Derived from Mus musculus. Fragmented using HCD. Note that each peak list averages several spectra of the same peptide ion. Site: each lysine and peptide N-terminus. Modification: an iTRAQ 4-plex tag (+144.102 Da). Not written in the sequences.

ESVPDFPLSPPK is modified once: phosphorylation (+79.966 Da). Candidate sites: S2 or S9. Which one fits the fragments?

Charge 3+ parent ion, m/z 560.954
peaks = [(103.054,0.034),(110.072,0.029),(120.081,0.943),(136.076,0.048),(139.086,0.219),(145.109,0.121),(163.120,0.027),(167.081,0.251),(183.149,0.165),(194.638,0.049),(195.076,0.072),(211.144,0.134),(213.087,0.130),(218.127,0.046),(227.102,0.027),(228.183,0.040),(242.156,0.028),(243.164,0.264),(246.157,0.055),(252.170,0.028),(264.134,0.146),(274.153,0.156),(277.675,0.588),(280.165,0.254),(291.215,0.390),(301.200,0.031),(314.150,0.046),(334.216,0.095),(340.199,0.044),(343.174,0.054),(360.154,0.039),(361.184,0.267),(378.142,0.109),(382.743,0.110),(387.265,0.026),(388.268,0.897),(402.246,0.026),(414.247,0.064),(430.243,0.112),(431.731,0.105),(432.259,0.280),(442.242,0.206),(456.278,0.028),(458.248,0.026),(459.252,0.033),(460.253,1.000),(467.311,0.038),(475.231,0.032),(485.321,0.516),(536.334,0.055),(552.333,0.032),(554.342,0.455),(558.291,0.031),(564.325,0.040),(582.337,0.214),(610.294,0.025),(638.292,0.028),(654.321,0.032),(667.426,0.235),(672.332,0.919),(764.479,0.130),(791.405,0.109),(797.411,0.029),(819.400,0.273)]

The site turns out to be S9: ESVPDFPLS[+79.9663]PPK. The assignment to S9 agrees with b3 at 460.253, b5 at 672.332 and b6 at 819.400, while the assignment to S2 does not.

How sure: 99%
Explained peaks: 120.08 is Imm-F, 145.11 is whole tag, 183.15 is int(PL-CO), 194.64 is y2++, 211.14 is int(PL), 213.09 is int(PD), 243.16 is y3++, 246.16 is a1, 274.15 is b1, 277.68 is y4-H3PO4++, 291.22 is y1, 334.22 is y5-H3PO4++, 343.17 is b2-H2O, 360.15 is int(PDF), 361.18 is b2, 378.14 is int(PLS[+79.9663]), 382.74 is y6-H3PO4++, 388.27 is y2, 431.73 is y6++, 432.26 is a3, 442.24 is b3-H2O, 456.28 is y7-H3PO4++, 460.25 is b3, 467.31 is y3-H2O, 485.32 is y3, 554.34 is y4-H3PO4, 654.32 is b5-H2O, 667.43 is y5-H3PO4, 672.33 is b5, 764.48 is y6-H3PO4, 791.41 is a6, 819.40 is b6